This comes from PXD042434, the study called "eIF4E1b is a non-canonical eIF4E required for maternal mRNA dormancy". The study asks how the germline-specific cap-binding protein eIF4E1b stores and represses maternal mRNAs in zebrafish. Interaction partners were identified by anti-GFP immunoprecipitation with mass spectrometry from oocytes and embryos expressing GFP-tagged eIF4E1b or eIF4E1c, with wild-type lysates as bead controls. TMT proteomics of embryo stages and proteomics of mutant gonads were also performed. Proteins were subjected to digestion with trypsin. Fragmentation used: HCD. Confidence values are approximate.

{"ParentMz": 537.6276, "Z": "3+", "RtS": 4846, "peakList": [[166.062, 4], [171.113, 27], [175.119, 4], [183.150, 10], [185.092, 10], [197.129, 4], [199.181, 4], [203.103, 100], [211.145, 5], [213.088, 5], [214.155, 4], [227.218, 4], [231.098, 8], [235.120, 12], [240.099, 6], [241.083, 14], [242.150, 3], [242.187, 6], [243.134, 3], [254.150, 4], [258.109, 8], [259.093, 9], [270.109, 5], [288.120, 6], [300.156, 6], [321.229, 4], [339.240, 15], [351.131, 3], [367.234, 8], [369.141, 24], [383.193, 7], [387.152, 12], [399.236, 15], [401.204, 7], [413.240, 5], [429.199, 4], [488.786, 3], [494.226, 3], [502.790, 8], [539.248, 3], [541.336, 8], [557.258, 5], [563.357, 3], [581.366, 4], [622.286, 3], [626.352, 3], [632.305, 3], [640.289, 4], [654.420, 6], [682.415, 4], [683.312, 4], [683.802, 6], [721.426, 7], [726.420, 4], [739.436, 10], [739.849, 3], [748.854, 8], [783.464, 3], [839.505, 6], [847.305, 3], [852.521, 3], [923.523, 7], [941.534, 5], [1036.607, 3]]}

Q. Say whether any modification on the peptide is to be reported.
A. No, none to report.

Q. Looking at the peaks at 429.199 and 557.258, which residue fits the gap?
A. The residue mass of glutamine (Q) is 128.059, which matches the gap of 128.059.

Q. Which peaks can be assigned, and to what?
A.
171.113: b2
185.092: y2-18
203.103: y2
270.109: internal-GTE-18
288.120: internal-GTE
300.156: b3
339.240: internal-IKP
369.141: internal-EEQ-18
387.152: internal-EEQ
401.204: a4
413.240: y4
429.199: b4
539.248: b5-18
541.336: y5
557.258: b5
654.420: y6
783.464: y7
923.523: y9-18
941.534: y9
1036.607: y10-18

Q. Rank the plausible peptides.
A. {"GIEEQLGTEIKPIPS": "99%"}

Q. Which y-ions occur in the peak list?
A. y2, y4, y5, y6, y7 and y9.

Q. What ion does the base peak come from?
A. The signal at m/z 203.103 corresponds to y2, namely the last 2 residues (PS), charge 1+.

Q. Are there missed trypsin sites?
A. Count: 0.